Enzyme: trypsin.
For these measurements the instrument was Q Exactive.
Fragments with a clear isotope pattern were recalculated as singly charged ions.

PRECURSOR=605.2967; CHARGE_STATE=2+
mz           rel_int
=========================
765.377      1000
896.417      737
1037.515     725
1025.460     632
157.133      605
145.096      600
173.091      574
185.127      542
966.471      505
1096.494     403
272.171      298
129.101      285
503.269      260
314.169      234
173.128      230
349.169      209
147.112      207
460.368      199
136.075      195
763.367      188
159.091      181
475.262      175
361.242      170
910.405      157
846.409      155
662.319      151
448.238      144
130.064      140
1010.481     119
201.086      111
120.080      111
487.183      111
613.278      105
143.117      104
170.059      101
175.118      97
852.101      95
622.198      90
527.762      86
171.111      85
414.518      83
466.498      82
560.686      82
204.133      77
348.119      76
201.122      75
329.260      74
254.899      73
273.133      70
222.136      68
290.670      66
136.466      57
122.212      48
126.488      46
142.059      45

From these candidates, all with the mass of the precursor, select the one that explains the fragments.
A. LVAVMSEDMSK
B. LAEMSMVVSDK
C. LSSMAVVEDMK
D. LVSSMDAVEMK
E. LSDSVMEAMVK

B fits best.

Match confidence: 99%
Assigned peaks: 129.10 is y1-H2O, 147.11 is y1, 157.13 is a2, 185.13 is b2, 314.17 is b3, 348.12 is int EMS, 349.17 is y3, 448.24 is y4, 765.38 is y7, 896.42 is y8, 1025.46 is y9, 1096.49 is y10